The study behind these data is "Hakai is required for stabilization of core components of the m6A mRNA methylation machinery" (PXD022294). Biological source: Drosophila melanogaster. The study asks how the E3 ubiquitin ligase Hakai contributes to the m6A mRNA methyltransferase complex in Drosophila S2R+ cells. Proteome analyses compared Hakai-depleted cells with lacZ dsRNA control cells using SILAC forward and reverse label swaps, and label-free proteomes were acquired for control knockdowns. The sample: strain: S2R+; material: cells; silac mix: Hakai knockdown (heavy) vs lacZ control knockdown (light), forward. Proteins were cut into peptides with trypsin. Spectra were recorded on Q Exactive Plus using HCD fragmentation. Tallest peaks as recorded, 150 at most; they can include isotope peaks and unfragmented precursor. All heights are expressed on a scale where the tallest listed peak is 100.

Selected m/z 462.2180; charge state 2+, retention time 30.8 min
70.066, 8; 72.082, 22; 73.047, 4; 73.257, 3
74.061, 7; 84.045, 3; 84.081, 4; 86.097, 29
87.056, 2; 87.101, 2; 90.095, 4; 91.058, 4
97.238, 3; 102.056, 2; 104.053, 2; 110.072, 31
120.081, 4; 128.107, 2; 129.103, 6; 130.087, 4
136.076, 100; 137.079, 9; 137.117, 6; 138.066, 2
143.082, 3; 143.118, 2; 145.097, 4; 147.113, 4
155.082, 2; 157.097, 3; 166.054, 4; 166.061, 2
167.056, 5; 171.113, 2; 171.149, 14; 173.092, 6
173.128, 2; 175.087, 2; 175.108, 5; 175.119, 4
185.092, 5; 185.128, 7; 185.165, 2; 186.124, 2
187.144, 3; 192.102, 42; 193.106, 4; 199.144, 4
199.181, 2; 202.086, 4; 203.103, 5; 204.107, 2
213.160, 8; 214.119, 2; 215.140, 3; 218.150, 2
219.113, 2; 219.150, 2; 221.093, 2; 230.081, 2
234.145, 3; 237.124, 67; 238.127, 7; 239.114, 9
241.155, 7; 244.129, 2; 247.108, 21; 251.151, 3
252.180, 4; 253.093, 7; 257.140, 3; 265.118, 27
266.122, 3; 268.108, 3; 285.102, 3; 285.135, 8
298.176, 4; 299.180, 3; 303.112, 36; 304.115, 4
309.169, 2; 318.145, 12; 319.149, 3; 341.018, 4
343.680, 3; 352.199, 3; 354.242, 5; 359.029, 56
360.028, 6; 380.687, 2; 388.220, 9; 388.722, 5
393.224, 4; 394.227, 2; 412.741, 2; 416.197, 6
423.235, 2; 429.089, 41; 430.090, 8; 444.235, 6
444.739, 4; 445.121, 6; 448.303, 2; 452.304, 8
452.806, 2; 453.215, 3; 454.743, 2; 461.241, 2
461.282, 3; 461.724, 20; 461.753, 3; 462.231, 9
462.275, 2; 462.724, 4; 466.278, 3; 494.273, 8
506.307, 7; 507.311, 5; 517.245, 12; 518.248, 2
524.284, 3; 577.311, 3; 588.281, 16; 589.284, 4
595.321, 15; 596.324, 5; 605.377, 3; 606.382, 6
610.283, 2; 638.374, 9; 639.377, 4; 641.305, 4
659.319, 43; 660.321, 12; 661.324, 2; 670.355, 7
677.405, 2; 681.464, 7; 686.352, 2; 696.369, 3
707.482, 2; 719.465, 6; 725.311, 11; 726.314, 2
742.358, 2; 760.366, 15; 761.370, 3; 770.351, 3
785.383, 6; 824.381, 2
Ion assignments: 74.061 (immonium T) | 86.097 (immonium L/I) | 87.101 (immonium L/I isotope) | 102.056 (y1-CH4SO) | 104.053 (immonium M) | 110.072 (immonium H) | 136.076 (immonium Y) | 137.079 (immonium Y isotope) | 143.082 (AA internal) | 145.097 (TA-CO internal) | 155.082 (TA-H2O internal) | 166.054 (y1) | 173.092 (TA internal) | 187.144 (TI-CO internal) | 215.140 (TI internal) | 237.124 (a2) | 238.127 (a2 isotope) | 239.114 (y2-CH4SO) | 244.129 (TAA internal) | 247.108 (b2-H2O) | 251.151 (IH internal) | 265.118 (b2) | 266.122 (b2 isotope) | 285.102 (y2-H2O) | 303.112 (y2) | 304.115 (y2 isotope) | 318.145 (b3-H2O) | 319.149 (b3-H2O isotope) | 352.199 (y3-CH4SO) | 380.687 (y7++) | 416.197 (y3) | 423.235 (ATIH internal) | 453.215 (p-H2O++) | 517.245 (y4) | 518.248 (y4 isotope) | 524.284 (y5-CH4SO) | 588.281 (y5) | 589.284 (y5 isotope) | 595.321 (y6-CH4SO) | 596.324 (y6-CH4SO isotope) | 641.305 (y6-H2O) | 659.319 (y6) | 660.321 (y6 isotope) | 661.324 (y6 2nd isotope) | 696.369 (y7-CH4SO) | 742.358 (y7-H2O) | 760.366 (y7) | 761.370 (y7 isotope)
Likeliest peptide: YTAATIHM(+15.99)
How sure: 99%
Molecular formula: C40H62N10O13S
Precursor mass error: -0.4 ppm
Share of listed intensity explained: 49%
Bonds covered: 7 of 7
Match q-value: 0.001
Organism: Drosophila melanogaster
Observed mass: 922.421 Da
Order taken from the database: none